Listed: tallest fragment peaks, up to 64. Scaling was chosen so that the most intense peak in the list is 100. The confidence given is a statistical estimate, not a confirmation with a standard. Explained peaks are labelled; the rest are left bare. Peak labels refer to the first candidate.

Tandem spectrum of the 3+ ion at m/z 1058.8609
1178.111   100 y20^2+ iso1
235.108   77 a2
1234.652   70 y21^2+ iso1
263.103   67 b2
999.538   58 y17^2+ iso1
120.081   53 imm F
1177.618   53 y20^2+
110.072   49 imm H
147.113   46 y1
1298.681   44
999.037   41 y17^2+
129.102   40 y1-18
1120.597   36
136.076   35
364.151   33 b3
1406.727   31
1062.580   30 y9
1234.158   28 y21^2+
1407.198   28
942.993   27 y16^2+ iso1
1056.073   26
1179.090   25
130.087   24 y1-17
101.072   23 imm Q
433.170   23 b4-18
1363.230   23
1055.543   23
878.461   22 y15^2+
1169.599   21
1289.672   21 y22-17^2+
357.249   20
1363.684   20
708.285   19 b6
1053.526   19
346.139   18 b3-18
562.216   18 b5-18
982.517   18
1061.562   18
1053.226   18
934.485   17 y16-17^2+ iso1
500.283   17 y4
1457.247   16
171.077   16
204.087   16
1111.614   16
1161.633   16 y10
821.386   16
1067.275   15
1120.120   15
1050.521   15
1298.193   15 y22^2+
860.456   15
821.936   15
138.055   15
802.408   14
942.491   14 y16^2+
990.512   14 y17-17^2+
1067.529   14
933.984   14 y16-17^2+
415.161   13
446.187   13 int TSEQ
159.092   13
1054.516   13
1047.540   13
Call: DFTSEQIDEILQNHTEIVFARTSPQQK
P(correct): 90%
Alternative assignments: none close
Modifications: none | Calculated monoisotopic mass: 3173.5629 Da | Share of listed intensity explained: 62% | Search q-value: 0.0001 | Source protein: Sodium/potassium-transporting ATPase subunit alpha-3 (Atp1a3, Q6PIC6) | Position in protein: 662-688 | Precursor neutral mass: 3173.561 Da

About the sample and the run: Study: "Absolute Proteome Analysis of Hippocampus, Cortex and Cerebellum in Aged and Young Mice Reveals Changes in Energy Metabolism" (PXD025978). Sample organism: Mus musculus. Conditions of this sample: strain: C57BL/10J; extract: SDS lysate, MED FASP LysC and trypsin digest. Digestion was done with trypsin. Recorded with HCD fragmentation (instrument: Q Exactive HF).